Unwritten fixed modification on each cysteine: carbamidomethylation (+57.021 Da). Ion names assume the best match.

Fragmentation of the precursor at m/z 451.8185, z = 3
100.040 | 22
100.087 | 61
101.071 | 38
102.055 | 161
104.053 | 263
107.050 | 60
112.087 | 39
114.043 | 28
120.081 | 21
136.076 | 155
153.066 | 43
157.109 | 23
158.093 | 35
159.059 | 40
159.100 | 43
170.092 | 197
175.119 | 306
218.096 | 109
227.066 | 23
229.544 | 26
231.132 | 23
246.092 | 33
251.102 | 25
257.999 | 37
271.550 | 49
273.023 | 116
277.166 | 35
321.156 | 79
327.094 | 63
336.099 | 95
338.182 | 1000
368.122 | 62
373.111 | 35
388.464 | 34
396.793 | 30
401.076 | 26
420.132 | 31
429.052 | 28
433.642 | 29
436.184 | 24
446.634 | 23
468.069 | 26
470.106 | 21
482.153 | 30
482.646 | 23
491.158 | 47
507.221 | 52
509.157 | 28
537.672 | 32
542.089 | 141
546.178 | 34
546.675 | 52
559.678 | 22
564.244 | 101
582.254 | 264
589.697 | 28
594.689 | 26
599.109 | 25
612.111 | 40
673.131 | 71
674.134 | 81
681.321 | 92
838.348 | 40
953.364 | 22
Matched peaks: 175.119 = y1, 338.182 = y2, 582.254 = y4, 681.321 = y5, 246.092 = b2, 542.089 = b4, 673.131 = b5, 157.109 = y1-H2O, 158.093 = y1-NH3, 321.156 = y2-NH3, 436.184 = y3-NH3, 564.244 = y4-H2O, 218.096 = a2, 101.071 = immonium Q, 102.055 = immonium E, 104.053 = immonium M, 112.087 = immonium R-NH3, 136.076 = immonium Y
Likeliest peptide: NMQDMVEDYR + an iron(III) ion in place of three protons (+52.911 Da) (site open)
Match probability: 0.90
From protein: Keratin, type II cytoskeletal 1 (KRT1, P04264)
Observed mass: 1352.434 Da

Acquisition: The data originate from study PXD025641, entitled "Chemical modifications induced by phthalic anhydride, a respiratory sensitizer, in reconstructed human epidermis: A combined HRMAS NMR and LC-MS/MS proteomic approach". Sample species: Homo sapiens. Sample details: material: reconstructed human epidermis. Digestion was done with trypsin. Instrument of acquisition: Q Exactive HF.